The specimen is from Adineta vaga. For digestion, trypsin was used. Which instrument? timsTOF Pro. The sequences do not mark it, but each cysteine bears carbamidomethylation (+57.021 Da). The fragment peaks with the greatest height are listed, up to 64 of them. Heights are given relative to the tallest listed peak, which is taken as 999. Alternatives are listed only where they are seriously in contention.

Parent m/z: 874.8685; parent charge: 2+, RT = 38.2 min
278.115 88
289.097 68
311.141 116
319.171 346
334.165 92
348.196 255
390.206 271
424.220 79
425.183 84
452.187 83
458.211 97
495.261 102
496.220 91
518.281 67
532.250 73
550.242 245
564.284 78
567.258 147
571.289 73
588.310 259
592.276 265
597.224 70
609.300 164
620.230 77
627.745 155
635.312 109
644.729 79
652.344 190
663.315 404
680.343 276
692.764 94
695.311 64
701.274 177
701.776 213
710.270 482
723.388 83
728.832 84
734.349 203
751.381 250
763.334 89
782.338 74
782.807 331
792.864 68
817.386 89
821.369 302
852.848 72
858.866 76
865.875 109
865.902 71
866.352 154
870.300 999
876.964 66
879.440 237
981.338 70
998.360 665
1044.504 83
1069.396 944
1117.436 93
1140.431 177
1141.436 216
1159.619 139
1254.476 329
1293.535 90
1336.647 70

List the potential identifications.
ALYFNAAQCCCAGSR (prob. 0.99)

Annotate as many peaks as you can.
y3 (319.17), y4 (390.21), y5 (550.24), y6 (710.27), y7 (870.30), y8 (998.36), y9 (1069.40), y10 (1140.43), y11 (1254.48), y11(2+) (627.75), y12(2+) (701.27), y13(2+) (782.81), b3 (348.20), b4 (495.26), b5 (609.30), b6 (680.34), b7 (751.38), b8 (879.44), y8-NH3 (981.34), y12-NH3(2+) (692.76), b5-NH3 (592.28), b6-NH3 (663.32), b7-NH3 (734.35), a6 (652.34), prec-H2O(2+) (865.88), prec-NH3(2+) (866.35), int QC (289.10), int YF (311.14), int LYF (424.22), int YFN (425.18), int YFNA (496.22), y12(2+) iso1 (701.78), y10 iso1 (1141.44)

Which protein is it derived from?
Aldehyde dehydrogenase domain-containing protein (XAT740_LOCUS31426, A0A815HBD0, Adineta ricciae), residues 288 to 302; number of other genes with the same peptide: 9.